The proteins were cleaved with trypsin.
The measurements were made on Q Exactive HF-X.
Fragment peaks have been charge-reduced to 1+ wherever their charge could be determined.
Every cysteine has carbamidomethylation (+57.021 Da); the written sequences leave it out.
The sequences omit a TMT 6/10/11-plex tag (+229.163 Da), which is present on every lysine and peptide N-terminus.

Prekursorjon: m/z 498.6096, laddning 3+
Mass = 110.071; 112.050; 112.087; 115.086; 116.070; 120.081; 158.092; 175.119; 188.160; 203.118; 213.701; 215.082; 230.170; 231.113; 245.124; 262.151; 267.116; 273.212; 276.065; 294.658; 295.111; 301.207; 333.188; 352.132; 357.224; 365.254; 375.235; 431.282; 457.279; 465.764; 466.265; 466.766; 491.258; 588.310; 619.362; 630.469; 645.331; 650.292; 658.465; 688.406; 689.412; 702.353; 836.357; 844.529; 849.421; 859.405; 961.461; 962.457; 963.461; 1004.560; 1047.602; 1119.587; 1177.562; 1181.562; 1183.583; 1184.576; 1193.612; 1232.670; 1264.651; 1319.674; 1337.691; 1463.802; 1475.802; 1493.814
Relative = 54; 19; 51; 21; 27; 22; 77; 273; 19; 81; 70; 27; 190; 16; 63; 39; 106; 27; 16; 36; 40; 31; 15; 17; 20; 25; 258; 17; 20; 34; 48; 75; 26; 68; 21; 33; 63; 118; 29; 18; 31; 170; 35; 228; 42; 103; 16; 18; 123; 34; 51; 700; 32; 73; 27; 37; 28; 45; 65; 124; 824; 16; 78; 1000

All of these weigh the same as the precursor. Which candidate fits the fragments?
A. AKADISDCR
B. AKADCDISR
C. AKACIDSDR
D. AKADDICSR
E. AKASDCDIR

Chosen: B (AKADCDISR). b and y ions matched in the spectrum: 8 for A, 13 for B, 6 for C, 10 for D and 6 for E.

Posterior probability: 99%
Peak assignments: 1493.81 (p) | 1119.59 (b6) | 175.12 (y1) | 375.24 (y3) | 844.53 (b4) | 230.17 (whole tag) | 650.29 (y5) | 158.09 (y1-NH3) | 588.31 (y8-H2O++) | 245.12 (y2-NH3) | 112.09 (imm. R-NH3) | 1232.67 (b7) | 262.15 (y2) | 836.36 (y7) | 1004.56 (b5) | 630.47 (a2) | 301.21 (b1) | 658.47 (b2) | 1193.61 (y8) | 273.21 (a1) | 365.25 (b3++) | 357.22 (y3-H2O)